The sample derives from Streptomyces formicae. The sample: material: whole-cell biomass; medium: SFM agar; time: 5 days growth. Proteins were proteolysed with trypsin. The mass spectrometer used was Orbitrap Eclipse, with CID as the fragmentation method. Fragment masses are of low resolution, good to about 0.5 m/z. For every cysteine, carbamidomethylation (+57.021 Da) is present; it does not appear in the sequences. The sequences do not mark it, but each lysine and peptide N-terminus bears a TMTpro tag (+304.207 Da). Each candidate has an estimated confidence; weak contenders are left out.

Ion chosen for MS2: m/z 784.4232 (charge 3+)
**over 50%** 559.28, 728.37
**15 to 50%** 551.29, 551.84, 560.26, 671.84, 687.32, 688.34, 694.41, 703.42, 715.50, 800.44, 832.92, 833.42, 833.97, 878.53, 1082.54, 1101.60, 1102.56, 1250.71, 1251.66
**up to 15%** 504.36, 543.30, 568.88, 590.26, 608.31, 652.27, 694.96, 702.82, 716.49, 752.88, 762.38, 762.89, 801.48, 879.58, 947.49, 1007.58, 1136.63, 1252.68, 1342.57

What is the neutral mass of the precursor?
Result 2350.248 Da; calc: (m/z − 1.00728) × 3.

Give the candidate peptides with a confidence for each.
LLALYEENPGFIQPESAR
Posterior probability: 99%

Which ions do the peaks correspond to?
b6^2 at 504.36; y10^2 at 551.29; y5 at 559.28; y5+i at 560.26; b7^2 at 568.88; y11^2 at 608.31; y6 at 687.32; y6+i at 688.34; b10^2 at 702.82; b4 at 715.50; b4+i at 716.49; y13-H2O^2 at 728.37; y7 at 800.44; y7+i at 801.48; b12^2 at 833.42; b5 at 878.53; b5+i at 879.58; y8 at 947.49; b6 at 1007.58; y10 at 1101.60; y10+i at 1102.56; b7 at 1136.63; b8 at 1250.71

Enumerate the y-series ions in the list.
y5, y6, y7, y8, y10 and y11.

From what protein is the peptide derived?
Methionine--tRNA ligase (metG, A0A291QCJ5), residues 189 to 206.